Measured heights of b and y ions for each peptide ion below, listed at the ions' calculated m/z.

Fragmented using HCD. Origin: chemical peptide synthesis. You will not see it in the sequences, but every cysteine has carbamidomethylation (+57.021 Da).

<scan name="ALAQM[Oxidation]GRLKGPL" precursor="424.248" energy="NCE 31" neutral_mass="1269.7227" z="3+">
<mz_values>132.1019 185.1284 229.1547 256.1656 286.1761 370.7425 414.2711 444.2602 508.2895 527.3552 543.8080 600.3501 740.4777 887.5131</mz_values>
<intensity_values>3 24 22 1 19 1 4 9 19 1 100 9 9 11</intensity_values>
<annotation>"y1" "b2" "y2" "b3" "y3" "y7^2+" "y4" "y8^2+" "y9^2+" "y5" "y10^2+" "y11^2+" "y7" "y8"</annotation>
</scan>

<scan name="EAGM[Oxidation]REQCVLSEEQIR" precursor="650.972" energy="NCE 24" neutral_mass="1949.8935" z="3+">
<mz_values>175.1190 258.1085 288.2030 381.1931 409.6767 416.2616 437.7351 489.6920 539.2263 545.3042 595.7682 639.2843 674.3468 761.3788 773.8857 818.3461 832.3561 874.4629 875.9142 973.5313 978.3768 1077.4452 1133.5619</mz_values>
<intensity_values>6 2 3 6 3 4 12 21 29 19 15 12 24 100 2 2 2 73 41 10 6 7 3</intensity_values>
<annotation>"y1" "b3" "y2" "y6^2+" "b7^2+" "y3" "y7^2+" "b8^2+" "b9^2+" "y4" "b10^2+" "b11^2+" "y5" "y6" "y12^2+" "b7" "b14^2+" "y7" "y14^2+" "y8" "b8" "b9" "y9"</annotation>
</scan>

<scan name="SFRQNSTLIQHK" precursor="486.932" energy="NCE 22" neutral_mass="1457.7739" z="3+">
<mz_values>284.1717 319.7029 360.6748 370.2267 411.1987 412.2303 467.7407 525.3143 612.8440 633.3104 638.3984 720.3423 739.4461 821.3900 934.4741</mz_values>
<intensity_values>14 29 29 14 14 29 14 100 29 29 100 14 43 29 14</intensity_values>
<annotation>"y2" "y5^2+" "b6^2+" "y6^2+" "b7^2+" "y3" "b8^2+" "y4" "y10^2+" "b5" "y5" "b6" "y6" "b7" "b8"</annotation>
</scan>

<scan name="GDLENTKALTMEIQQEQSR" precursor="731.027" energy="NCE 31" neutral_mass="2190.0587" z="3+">
<mz_values>175.1190 262.1510 286.1397 388.1883 390.2096 415.1823 519.2521 630.2729 647.3107 652.3135 717.3563 775.3693 829.4050 888.4534 942.4891 965.4648 1017.4960 1043.5367 1148.5365 1174.5773 1249.5841 1303.6199</mz_values>
<intensity_values>47 24 12 9 21 9 41 26 71 18 6 100 21 47 21 12 26 21 12 9 12 26</intensity_values>
<annotation>"y1" "y2" "b3" "y6^2+" "y3" "b4" "y4" "b6" "y5" "b12^2+" "y12^2+" "y6" "b8" "y7" "b9" "b17^2+" "y8" "b10" "y9" "b11" "y10" "b12"</annotation>
</scan>

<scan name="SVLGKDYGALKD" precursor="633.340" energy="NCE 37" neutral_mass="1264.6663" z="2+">
<mz_values>134.0448 187.1077 262.1397 300.1918 357.2133 375.2238 446.2609 455.2375 483.7482 503.2824 540.2902 589.8244 600.3351 666.3457 781.3727 820.4199 891.4570 909.4677 966.4891 1004.5411 1079.5731</mz_values>
<intensity_values>4 100 84 9 7 14 5 5 12 14 19 3 12 29 25 6 13 8 49 6 33</intensity_values>
<annotation>"y1" "b2" "y2" "b3" "b4" "y3" "y4" "y8^2+" "y9^2+" "y5" "y10^2+" "y11^2+" "b6" "y6" "y7" "b8" "b9" "y8" "y9" "b10" "y10"</annotation>
</scan>

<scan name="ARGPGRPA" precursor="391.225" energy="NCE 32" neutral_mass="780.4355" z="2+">
<mz_values>187.1077 228.1455 249.1452 285.1670 298.1748 355.7065 400.2303 439.2412 497.2831 554.3045</mz_values>
<intensity_values>49 14 6 5 45 100 10 13 17 71</intensity_values>
<annotation>"y2" "b2" "y5^2+" "b3" "b6^2+" "y7^2+" "y4" "b5" "y5" "y6"</annotation>
</scan>

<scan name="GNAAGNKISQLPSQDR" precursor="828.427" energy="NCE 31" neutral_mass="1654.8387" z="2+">
<mz_values>172.0717 175.1190 243.1088 314.1459 602.2892 613.3052 643.3466 671.8573 707.3759 715.3734 726.3893 742.8944 813.4213 843.4319 930.4639 1043.5480 1054.5640 1171.6429 1342.7074</mz_values>
<intensity_values>8 23 23 8 100 8 8 15 23 31 38 15 8 15 100 69 23 15 23</intensity_values>
<annotation>"b2" "y1" "b3" "b4" "y5" "b7" "y11^2+" "y12^2+" "y13^2+" "y6" "b8" "y14^2+" "b9" "y7" "y8" "y9" "b11" "y10" "y12"</annotation>
</scan>